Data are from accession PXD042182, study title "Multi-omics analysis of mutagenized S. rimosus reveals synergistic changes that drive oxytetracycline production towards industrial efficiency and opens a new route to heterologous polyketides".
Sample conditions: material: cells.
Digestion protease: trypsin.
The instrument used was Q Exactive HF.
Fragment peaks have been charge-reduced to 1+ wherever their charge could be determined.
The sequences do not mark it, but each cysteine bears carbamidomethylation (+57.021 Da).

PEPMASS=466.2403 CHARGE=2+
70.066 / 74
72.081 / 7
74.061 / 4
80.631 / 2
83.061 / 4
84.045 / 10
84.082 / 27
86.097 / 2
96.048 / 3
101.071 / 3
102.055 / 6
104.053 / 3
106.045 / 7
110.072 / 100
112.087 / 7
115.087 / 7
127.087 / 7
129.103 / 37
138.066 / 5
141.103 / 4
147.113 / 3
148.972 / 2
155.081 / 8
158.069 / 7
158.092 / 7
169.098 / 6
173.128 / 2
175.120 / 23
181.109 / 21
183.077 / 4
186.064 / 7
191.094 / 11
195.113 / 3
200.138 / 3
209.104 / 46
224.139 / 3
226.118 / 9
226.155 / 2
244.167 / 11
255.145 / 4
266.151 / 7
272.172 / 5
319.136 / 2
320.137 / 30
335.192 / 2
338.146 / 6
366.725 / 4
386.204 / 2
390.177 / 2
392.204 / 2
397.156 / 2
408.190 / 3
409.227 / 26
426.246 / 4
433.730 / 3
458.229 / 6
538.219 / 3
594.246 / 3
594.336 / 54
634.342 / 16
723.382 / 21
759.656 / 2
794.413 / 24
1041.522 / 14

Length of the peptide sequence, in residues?
Length: 9 residues.

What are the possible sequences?
1. HAEPAPGPR	0.99

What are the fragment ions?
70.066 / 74 [imm. P]
72.081 / 7 [unknown]
74.061 / 4 [unknown]
80.631 / 2 [unknown]
83.061 / 4 [unknown]
84.045 / 10 [imm. E-H2O]
84.082 / 27 [unknown]
86.097 / 2 [unknown]
96.048 / 3 [unknown]
101.071 / 3 [unknown]
102.055 / 6 [imm. E]
104.053 / 3 [unknown]
106.045 / 7 [unknown]
110.072 / 100 [imm. H]
112.087 / 7 [imm. R-NH3]
115.087 / 7 [unknown]
127.087 / 7 [int(PG-CO)]
129.103 / 37 [unknown]
138.066 / 5 [unknown]
141.103 / 4 [int(PA-CO)]
147.113 / 3 [unknown]
148.972 / 2 [unknown]
155.081 / 8 [int(PG)]
158.069 / 7 [unknown]
158.092 / 7 [y1-NH3]
169.098 / 6 [int(PA)]
173.128 / 2 [unknown]
175.120 / 23 [y1]
181.109 / 21 [a2]
183.077 / 4 [unknown]
186.064 / 7 [unknown]
191.094 / 11 [b2-H2O]
195.113 / 3 [unknown]
200.138 / 3 [unknown]
209.104 / 46 [b2]
224.139 / 3 [unknown]
226.118 / 9 [int(APG)]
226.155 / 2 [unknown]
244.167 / 11 [unknown]
255.145 / 4 [y2-NH3]
266.151 / 7 [int(PAP)]
272.172 / 5 [y2]
319.136 / 2 [unknown]
320.137 / 30 [b3-H2O]
335.192 / 2 [unknown]
338.146 / 6 [b3]
366.725 / 4 [unknown]
386.204 / 2 [unknown]
390.177 / 2 [unknown]
392.204 / 2 [unknown]
397.156 / 2 [unknown]
408.190 / 3 [unknown]
409.227 / 26 [unknown]
426.246 / 4 [y4]
433.730 / 3 [unknown]
458.229 / 6 [unknown]
538.219 / 3 [unknown]
594.246 / 3 [unknown]
594.336 / 54 [y6]
634.342 / 16 [unknown]
723.382 / 21 [y7]
759.656 / 2 [unknown]
794.413 / 24 [y8]
1041.522 / 14 [unknown]

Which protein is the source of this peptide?
Uncharacterized protein (SRIMR7_31010, A0ABY3Z8G5), residues 411 to 419.

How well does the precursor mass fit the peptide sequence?
Expected m/z 466.2409; deviation -1.2 ppm.

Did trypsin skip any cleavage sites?
There are none.

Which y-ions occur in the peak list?
y1, y2, y4, y6, y7 and y8.